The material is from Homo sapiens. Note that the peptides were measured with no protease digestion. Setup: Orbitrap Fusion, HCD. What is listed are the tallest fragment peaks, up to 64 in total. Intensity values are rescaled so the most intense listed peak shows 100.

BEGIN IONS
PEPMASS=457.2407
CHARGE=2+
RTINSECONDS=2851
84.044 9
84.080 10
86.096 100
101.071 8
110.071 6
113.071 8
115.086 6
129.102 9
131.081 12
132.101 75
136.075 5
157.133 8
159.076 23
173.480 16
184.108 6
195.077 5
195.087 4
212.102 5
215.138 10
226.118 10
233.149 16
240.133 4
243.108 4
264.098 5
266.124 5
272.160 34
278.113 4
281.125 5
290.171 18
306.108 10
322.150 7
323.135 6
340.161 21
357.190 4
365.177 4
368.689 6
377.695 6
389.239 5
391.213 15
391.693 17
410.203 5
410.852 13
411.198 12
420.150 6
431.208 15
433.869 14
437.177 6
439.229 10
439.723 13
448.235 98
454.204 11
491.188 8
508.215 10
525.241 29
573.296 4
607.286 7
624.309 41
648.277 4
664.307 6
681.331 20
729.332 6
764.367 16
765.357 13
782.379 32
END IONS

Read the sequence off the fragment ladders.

For the precursor at m/z 457.2407 in charge state 2+, the neutral mass is 912.467 Da.

We read the y series from the C-terminus, starting from water plus a proton (19.018):
y1 132.101: +113.083 = L/I
y2 233.149: +101.048 = T
y3 290.171: +57.022 = G
y4 389.239: +99.068 = V
The gap from the last y ion to the whole peptide (MH+) is 524.24, which corresponds to unidentified residues

With a proton (1.007) as the starting point, the b ladder from the N-terminus reads:
b2 212.102: +211.095 = perhaps N + P (order unknown)
b3 340.161: +128.059 = Q
b4 454.204: +114.043 = N
b5 525.241: +71.037 = A
b6 624.309: +99.068 = V
b7 681.331: +57.022 = G
b8 782.379: +101.048 = T
The whole peptide (MH+ - H2O) lies 113.08 above the last b ion, matching L/I

Putting the steps together: <gap 211.095>QNAVGTL. This is not a full sequence. Read L as L or I.

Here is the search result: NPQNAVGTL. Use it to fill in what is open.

- NP: calculated 211.096, observed 211.095
The whole peptide comes to 912.466 Da, against 912.467 measured.

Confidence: very high
Peak assignments:
132.101: y1 +L
233.149: y2 +T
290.171: y3 +G
389.239: y4 +V
212.102: b2 +NP
340.161: b3 +Q
454.204: b4 +N
525.241: b5 +A
624.309: b6 +V
681.331: b7 +G
782.379: b8 +T
215.138: y2-H2O
272.160: y3-H2O
195.077: b2-NH3
322.150: b3-H2O
323.135: b3-NH3
437.177: b4-NH3
508.215: b5-NH3
607.286: b6-NH3
664.307: b7-NH3
764.367: b8-H2O
765.357: b8-NH3
184.108: a2
448.235: prec-H2O++
131.081: int GT-CO
159.076: int GT
226.118: int PQ
243.108: int QN
411.198: int PQNA
84.044: Q-NH3 immonium
86.096: L/I immonium
101.071: Q immonium